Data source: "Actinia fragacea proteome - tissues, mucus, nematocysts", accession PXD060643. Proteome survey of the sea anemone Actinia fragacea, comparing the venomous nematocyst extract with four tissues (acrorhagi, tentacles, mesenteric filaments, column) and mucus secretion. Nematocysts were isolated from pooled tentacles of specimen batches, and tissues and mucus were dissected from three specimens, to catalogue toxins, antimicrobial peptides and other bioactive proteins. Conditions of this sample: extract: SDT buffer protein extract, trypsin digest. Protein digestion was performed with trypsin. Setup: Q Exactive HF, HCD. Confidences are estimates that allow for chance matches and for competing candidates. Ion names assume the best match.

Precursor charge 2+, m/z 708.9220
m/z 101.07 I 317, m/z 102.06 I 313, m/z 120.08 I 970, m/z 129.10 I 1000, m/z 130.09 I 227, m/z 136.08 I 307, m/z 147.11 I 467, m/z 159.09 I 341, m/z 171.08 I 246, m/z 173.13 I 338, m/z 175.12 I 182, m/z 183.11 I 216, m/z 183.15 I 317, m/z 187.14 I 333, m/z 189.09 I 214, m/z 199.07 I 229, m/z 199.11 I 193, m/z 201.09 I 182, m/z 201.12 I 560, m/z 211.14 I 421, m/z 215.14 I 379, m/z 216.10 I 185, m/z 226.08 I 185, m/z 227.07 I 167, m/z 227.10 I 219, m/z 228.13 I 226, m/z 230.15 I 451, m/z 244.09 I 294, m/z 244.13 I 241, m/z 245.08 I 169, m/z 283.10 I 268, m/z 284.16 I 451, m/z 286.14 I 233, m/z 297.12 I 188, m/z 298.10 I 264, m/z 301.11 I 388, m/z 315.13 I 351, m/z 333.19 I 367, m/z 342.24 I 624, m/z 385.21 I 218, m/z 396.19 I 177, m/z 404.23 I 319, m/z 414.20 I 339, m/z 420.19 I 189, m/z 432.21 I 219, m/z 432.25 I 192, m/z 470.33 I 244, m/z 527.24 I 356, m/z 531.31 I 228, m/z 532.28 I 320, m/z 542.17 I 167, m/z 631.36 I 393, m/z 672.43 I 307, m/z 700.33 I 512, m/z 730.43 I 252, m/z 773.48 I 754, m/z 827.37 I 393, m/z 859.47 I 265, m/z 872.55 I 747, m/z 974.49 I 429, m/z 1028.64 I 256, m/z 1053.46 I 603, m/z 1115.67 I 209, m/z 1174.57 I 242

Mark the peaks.
* 342.24 = y3
* 470.33 = y4
* 672.43 = y6
* 773.48 = y7
* 872.55 = y8
* 1028.64 = y10
* 1115.67 = y11
* 201.12 = b2
* 183.11 = b2-H2O
* 284.16 = b3-H2O
* 173.13 = a2
* 244.13 = int SGV
* 432.25 = int TTTK

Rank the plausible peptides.
ISTSGVVTTTKPLI
Probability correct: 99%
Alternative assignments: none

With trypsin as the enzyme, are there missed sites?
Missed sites: 0.

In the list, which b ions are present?
b2.

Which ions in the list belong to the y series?
y3, y4, y6, y7, y8, y10 and y11.

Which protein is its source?
Protocadherin-like protein (LOC116305706, A0A6P8J133, Actinia tenebrosa), residues 74 to 87.